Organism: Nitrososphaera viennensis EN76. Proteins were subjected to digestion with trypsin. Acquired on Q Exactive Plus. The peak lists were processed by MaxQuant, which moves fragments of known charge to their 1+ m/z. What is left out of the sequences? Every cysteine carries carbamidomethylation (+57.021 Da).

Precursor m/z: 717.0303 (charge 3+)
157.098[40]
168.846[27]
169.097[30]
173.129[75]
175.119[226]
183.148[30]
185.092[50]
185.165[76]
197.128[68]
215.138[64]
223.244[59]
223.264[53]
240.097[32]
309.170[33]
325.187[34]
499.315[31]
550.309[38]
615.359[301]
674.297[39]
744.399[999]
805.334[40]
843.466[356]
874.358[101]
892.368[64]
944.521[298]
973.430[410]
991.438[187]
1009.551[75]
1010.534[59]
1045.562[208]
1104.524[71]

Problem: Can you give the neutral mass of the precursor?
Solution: By the relation M = (m/z − 1.00728) × 3, M is 2148.069 Da.

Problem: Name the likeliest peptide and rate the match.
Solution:
- ELMHYMSVLTTVENNLVR, probability 0.99

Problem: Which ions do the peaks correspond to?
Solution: 175.119 is y1, 215.138 is a2, 615.359 is y5, 674.297 is b5, 744.399 is y6, 805.334 is b6, 843.466 is y7, 874.358 is b7-H2O, 892.368 is b7, 944.521 is y8, 973.430 is b8-H2O, 991.438 is b8, 1045.562 is y9, 1104.524 is b9

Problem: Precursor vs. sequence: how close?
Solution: Theoretical m/z 717.0309; mass error -0.8 ppm.

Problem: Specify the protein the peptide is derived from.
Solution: Putative Ferritin superfamily protein (NVIE_011780, A0A060HPF4), residues 28 to 45.